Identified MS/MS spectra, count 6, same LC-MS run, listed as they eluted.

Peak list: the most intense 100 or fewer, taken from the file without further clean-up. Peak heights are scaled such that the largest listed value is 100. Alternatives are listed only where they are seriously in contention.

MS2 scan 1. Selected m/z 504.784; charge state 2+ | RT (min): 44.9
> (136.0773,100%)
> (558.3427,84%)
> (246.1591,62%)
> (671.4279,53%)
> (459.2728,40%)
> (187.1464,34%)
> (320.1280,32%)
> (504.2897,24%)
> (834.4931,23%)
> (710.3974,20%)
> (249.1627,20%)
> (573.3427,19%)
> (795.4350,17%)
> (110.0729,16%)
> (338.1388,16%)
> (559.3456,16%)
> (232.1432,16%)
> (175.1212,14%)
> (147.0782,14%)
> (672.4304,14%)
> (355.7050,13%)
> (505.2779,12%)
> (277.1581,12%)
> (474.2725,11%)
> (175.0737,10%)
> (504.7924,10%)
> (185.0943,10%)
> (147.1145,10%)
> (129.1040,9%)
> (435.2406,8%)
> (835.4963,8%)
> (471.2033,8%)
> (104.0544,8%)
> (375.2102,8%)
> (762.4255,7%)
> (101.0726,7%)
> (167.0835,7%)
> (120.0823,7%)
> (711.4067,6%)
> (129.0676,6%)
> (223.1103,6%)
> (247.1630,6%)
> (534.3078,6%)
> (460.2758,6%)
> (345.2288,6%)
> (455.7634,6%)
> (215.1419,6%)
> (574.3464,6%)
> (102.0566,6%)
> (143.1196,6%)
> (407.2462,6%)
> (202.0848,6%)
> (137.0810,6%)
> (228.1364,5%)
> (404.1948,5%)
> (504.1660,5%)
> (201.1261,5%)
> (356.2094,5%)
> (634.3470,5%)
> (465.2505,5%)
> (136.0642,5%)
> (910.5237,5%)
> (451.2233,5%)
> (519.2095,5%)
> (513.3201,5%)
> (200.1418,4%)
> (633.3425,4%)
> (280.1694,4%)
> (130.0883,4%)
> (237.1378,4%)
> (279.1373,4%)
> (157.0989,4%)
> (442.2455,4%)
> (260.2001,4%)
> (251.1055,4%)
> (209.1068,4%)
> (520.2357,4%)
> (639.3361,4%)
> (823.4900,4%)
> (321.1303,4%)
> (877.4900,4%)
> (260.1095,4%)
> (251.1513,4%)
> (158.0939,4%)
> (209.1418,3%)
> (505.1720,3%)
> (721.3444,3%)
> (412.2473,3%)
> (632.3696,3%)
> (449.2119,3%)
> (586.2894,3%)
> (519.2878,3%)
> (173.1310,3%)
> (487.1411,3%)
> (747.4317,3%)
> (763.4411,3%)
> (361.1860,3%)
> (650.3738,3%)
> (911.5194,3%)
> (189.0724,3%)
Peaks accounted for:
mz,ion
136.08,Y immonium
137.08,Y immonium 13C
147.08,a2
158.09,y1-NH3
175.07,b2
175.12,y1
200.14,NL-CO internal
223.11,SY-CO internal
228.14,NL internal
232.14,y2
249.16,YL-CO internal
251.11,SY internal
277.16,YL internal
320.13,b3-H2O
321.13,b3-H2O 13C
338.14,b3
345.23,y3
442.25,y4-NH3
451.22,b4
459.27,y4
460.28,y4 13C
558.34,y5
559.35,y5 13C
671.43,y6
672.43,y6 13C
834.49,y7
835.50,y7 13C
Proposed sequence: SSYLVNLGR - 0.99
Elemental formula: C44H73N13O14 | Bond coverage: 7 of 8 | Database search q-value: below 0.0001 | Observed mass: 1007.553 Da | Order not fixed by the main ion series: none

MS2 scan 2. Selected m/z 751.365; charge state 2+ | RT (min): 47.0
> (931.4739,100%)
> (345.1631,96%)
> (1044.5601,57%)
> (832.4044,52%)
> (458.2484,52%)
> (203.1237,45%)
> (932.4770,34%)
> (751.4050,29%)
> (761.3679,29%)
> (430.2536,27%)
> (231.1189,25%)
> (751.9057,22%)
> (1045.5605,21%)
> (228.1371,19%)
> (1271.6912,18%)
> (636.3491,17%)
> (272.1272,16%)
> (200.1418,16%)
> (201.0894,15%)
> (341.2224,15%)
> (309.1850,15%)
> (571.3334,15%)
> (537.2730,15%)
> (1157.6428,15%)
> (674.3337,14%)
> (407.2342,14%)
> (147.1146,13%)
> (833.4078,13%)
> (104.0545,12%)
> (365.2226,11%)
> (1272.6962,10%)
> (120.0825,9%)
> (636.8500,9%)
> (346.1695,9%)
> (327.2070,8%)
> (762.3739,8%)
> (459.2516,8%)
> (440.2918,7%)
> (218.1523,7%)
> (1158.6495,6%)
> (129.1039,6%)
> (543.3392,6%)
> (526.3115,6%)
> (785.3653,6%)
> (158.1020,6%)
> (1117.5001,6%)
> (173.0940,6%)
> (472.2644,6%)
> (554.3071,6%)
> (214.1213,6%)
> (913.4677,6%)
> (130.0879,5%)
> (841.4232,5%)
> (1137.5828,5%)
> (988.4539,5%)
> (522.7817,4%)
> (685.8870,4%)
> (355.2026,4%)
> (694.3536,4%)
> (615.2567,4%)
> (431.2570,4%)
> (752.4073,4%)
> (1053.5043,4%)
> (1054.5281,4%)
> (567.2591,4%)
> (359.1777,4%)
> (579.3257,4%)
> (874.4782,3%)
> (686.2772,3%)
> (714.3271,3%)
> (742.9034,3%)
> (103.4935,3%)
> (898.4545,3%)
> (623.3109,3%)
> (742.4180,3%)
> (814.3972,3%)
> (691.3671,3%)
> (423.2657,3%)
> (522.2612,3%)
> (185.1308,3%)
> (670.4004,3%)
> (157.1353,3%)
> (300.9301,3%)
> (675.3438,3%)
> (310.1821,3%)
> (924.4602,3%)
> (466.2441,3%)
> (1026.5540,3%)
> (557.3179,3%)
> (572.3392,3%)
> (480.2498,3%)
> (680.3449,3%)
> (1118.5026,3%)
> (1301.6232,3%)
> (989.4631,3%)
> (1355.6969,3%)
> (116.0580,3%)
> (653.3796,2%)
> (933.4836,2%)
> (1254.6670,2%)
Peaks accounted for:
mz,ion
104.05,M immonium
120.08,F immonium
129.10,y1-H2O
130.09,y1-NH3
147.11,y1
173.09,a2
201.09,b2
272.13,b3
310.18,y2
407.23,y3
522.26,y4
623.31,y5
694.35,y6
841.42,y7
924.46,y8-CH4SO
988.45,y8
989.46,y8 13C
1053.50,y9-CH4SO
1117.50,y9
1118.50,y9 13C
1301.62,y11
Proposed sequence: AEALEM[Oxidation]FATDPYK - 0.90
Elemental formula: C67H100N14O23S | Bond coverage: 11 of 12 | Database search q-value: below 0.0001 | Observed mass: 1500.715 Da | Order not fixed by the main ion series: A1-E2
Apparently also in the isolation window: MVNLIVASHGDFAK (2+), giving y2 218.15, b2 231.12, b3 345.16, y3 365.22, b4 458.25, y4 480.25, y5 537.27, b5 571.33, b6 670.40, y6 674.33, y7 761.37, y8 832.40, y9 931.47, y10 1044.56, b11 1137.58, y11 1157.64, y12 1271.69, b13 1355.70

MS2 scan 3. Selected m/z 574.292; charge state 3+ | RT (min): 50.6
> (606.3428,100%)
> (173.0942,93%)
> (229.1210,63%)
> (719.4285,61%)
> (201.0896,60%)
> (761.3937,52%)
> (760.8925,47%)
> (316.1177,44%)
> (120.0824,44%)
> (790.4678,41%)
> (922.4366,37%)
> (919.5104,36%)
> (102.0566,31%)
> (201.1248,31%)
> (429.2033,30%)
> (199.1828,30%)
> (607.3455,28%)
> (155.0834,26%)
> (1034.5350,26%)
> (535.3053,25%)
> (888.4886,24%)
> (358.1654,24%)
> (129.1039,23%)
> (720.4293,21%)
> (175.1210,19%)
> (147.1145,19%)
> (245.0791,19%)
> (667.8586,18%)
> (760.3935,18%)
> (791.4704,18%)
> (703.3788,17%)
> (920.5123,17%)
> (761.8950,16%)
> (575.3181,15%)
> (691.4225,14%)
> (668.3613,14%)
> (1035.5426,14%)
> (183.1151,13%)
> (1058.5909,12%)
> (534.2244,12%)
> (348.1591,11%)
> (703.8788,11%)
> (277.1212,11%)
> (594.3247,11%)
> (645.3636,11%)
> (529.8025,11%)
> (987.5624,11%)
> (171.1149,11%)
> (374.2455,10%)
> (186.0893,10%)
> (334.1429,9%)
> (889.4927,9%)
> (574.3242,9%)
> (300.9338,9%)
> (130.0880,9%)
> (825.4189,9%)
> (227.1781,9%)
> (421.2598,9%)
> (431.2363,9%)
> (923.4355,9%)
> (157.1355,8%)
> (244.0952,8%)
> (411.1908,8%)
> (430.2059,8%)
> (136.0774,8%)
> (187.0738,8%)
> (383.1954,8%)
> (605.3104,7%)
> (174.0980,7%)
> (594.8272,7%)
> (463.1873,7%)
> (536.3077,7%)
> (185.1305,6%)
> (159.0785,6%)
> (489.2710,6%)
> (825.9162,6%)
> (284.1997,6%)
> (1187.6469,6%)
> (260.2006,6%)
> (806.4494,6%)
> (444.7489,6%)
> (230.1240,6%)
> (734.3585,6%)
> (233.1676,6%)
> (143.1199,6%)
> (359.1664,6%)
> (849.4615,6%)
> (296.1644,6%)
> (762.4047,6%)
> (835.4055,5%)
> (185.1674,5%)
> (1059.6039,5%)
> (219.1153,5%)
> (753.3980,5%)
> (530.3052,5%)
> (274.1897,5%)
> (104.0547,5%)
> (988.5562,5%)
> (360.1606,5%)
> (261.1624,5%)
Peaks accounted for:
mz,ion
102.06,E immonium
120.08,F immonium
129.10,y1-H2O
130.09,y1-NH3
147.11,y1
173.09,a2
174.10,a2 13C
201.09,b2
260.20,y2
316.12,b3
334.14,DAF internal
348.16,AFE internal
374.25,y3
444.75,y8^2
463.19,EDAF internal
489.27,y4
529.80,y10^2
530.31,y10^2 13C
534.22,b5
594.32,y11^2
594.83,y11^2 13C
645.36,y6
667.86,y12^2
668.36,y12^2 13C
703.38,y13^2
703.88,y13^2 13C
760.39,y7
760.89,y14^2
761.39,y14^2 13C
761.90,y14^2 13C2
825.42,y15^2
825.92,y15^2 13C
888.49,y8
889.49,y8 13C
987.56,y9
1058.59,y10
1187.65,y11
Proposed sequence: AEDAFEAVKDGVDNLK - 0.99
Elemental formula: C74H117N19O28 | Bond coverage: 14 of 15 | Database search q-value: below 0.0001 | Observed mass: 1719.854 Da | Order not fixed by the main ion series: G11-V12
Apparently also in the isolation window: LDEAIANFVR (2+), giving y1 175.12, b2 229.12, y2 274.19, b3 358.17, y3 421.26, b4 429.20, y4 535.31, y5 606.34, y6 719.43, y7 790.47, y8 919.51, y9 1034.54

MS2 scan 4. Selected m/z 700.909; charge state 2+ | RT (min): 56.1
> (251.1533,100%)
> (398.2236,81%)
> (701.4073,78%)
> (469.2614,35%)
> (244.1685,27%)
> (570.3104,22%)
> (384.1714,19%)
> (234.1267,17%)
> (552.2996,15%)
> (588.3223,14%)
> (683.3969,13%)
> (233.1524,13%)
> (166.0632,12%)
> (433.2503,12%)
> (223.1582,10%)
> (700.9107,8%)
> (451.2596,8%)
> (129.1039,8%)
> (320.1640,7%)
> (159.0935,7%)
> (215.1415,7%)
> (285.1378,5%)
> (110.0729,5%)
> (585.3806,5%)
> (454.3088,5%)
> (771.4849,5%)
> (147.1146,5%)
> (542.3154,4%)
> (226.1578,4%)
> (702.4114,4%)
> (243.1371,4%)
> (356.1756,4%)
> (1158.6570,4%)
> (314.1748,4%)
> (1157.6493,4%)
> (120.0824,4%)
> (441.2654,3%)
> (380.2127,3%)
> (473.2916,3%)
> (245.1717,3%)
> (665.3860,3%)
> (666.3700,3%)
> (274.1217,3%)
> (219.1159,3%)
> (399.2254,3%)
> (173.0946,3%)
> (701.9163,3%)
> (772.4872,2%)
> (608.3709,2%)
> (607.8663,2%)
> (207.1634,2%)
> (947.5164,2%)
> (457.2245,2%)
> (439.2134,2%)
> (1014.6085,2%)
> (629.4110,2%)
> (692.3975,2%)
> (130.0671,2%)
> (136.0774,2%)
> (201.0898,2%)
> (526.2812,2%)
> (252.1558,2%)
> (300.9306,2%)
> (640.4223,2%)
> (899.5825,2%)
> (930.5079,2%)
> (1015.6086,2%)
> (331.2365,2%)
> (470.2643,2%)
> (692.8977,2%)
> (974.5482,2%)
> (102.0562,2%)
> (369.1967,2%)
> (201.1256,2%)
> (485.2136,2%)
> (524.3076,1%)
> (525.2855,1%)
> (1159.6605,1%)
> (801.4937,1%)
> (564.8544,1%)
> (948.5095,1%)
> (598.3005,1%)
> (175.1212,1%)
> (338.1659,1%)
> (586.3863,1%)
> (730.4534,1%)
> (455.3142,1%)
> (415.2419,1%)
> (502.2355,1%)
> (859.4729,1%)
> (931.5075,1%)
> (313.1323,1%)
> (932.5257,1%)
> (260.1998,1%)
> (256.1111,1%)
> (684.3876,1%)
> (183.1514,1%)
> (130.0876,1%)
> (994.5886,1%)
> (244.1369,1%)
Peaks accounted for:
mz,ion
120.08,F immonium
129.10,y1-H2O
130.09,y1-NH3
147.11,y1
159.09,W immonium
226.16,y2-H2O
244.17,y2
245.17,y2 13C
256.11,b2-H2O
274.12,b2
369.20,b3-H2O
454.31,y4
455.31,y4 13C
502.24,b4
607.87,y11^2
608.37,y11^2 13C
692.40,parent-NH3^2
692.90,parent-NH3^2 13C
700.91,parent^2
771.48,y7
772.49,y7 13C
899.58,y8
947.52,b8
1014.61,y9
1015.61,y9 13C
1157.65,b10
1158.66,b10 13C
1159.66,b10 13C2
Proposed sequence: WSLDKGFLPLPK - 0.99
Elemental formula: C69H105N15O16 | Bond coverage: 8 of 11 | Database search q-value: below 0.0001 | Observed mass: 1399.803 Da | Order not fixed by the main ion series: G6-L8, P9-L10

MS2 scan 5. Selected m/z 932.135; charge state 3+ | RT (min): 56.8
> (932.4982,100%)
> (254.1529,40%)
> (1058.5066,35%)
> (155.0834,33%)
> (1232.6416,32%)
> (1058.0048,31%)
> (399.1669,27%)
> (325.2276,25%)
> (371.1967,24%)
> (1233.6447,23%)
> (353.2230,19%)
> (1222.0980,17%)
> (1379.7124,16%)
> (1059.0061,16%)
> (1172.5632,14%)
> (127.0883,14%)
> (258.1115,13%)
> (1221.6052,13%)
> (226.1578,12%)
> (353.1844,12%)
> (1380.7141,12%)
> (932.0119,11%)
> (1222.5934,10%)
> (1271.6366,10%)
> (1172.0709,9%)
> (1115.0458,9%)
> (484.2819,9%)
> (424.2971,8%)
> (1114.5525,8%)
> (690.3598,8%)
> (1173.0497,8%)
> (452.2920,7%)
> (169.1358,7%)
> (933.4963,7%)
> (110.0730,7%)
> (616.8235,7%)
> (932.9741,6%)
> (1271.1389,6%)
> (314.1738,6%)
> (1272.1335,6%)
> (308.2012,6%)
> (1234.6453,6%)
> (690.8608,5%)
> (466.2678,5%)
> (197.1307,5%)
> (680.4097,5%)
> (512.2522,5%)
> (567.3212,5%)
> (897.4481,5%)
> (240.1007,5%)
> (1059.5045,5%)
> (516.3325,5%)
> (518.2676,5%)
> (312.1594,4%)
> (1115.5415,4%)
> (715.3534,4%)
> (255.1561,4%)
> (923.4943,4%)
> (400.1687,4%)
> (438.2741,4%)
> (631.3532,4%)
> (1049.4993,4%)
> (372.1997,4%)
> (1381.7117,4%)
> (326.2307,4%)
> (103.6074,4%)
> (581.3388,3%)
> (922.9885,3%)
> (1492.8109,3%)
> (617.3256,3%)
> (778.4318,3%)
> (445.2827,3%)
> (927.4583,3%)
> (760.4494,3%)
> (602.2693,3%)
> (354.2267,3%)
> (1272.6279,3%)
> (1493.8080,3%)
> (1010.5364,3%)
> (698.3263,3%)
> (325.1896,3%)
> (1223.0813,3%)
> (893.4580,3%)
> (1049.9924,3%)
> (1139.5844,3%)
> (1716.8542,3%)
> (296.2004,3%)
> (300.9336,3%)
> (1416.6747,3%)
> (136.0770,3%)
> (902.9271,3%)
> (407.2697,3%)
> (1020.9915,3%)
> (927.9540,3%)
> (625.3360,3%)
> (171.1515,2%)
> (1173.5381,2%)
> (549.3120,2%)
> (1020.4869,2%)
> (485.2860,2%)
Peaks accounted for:
mz,ion
110.07,H immonium
127.09,a2
136.08,Y immonium
155.08,b2
169.14,PV-CO internal
197.13,PV internal
226.16,a3
254.15,b3
255.16,b3 13C
296.20,PVV internal
312.16,PVD internal
314.17,VVD internal
325.23,a4
326.23,a4 13C
353.22,b4
354.23,b4 13C
399.17,y4
400.17,y4 13C
424.30,a5
452.29,b5
512.25,y5
549.31,b6-H2O
567.32,b6
625.34,y6
680.41,b7
897.45,y9
1010.54,y10
1049.50,y19-NH3^2
1049.99,y19-NH3^2 13C
1058.00,y19^2
1058.51,y19^2 13C
1059.01,y19^2 13C2
1059.50,y19^2 13C3
1114.55,y20^2
1115.05,y20^2 13C
1115.54,y20^2 13C2
1139.58,y11
1172.07,y21^2
1172.56,y21^2 13C
1221.61,y22^2
1222.10,y22^2 13C
1222.59,y22^2 13C2
1271.14,y23^2
1271.64,y23^2 13C
1272.13,y23^2 13C2
1272.63,y23^2 13C3
1416.67,y13
Proposed sequence: GPVVVDIPVDYSHNYELGSQLIHGEG - 0.90
Elemental formula: C125H188N32O41 | Bond coverage: 13 of 25 | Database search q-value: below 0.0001 | Observed mass: 2793.383 Da | Order not fixed by the main ion series: G1-P2, P8-H13, N14-Y15, G18-Q20, H23-G26

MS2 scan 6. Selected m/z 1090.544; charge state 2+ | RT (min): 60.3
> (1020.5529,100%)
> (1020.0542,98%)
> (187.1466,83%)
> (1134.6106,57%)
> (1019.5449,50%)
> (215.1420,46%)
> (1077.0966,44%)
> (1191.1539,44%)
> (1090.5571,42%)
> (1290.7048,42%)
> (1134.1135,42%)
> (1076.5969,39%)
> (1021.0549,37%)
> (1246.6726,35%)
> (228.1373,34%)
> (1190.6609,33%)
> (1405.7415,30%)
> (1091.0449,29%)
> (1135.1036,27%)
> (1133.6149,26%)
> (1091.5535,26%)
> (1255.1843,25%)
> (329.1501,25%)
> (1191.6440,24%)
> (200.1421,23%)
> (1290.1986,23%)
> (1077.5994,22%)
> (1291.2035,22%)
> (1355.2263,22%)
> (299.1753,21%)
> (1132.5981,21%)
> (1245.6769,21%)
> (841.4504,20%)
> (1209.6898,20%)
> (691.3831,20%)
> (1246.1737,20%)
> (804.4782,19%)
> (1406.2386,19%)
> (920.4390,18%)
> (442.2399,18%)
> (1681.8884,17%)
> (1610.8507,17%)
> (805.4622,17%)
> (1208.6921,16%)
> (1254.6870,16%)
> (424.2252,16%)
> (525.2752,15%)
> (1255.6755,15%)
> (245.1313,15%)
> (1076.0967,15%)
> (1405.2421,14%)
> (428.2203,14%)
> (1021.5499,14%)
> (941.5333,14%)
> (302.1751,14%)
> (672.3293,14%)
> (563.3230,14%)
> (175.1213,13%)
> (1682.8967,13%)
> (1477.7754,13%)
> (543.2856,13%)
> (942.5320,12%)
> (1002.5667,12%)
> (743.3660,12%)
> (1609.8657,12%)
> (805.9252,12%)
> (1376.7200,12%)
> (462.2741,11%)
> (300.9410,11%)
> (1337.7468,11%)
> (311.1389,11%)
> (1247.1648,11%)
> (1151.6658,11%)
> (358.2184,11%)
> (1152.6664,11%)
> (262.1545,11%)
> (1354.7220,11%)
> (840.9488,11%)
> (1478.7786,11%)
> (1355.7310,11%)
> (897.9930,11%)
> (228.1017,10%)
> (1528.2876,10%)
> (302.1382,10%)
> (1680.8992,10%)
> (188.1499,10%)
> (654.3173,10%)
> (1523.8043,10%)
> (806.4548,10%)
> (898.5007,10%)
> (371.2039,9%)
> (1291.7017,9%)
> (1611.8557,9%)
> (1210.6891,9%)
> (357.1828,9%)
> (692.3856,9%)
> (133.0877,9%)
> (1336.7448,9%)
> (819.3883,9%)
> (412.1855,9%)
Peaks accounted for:
mz,ion
200.14,a2
228.14,b2
299.18,b3
428.22,b4
819.39,y7
920.44,y8
1132.60,y10
1245.68,y11
1376.72,y12
1477.78,y13
1478.78,y13 13C
Proposed sequence: NLAESGMTMIIVTHEMGFAK - 0.90
Elemental formula: C94H154N24O29S3 | Bond coverage: 9 of 19 | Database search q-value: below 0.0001 | Observed mass: 2179.073 Da | Order not fixed by the main ion series: N1-L2, S5-M7, I11-V12, H14-K20

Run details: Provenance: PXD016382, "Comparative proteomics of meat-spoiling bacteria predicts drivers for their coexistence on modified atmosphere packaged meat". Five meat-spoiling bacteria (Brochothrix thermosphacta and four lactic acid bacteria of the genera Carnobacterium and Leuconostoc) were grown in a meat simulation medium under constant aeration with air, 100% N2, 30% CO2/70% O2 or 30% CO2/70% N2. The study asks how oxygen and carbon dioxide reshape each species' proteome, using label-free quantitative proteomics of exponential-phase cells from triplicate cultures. Proteolysis was carried out with trypsin. Peptides were fragmented with HCD and the spectra were recorded on Q Exactive HF-X.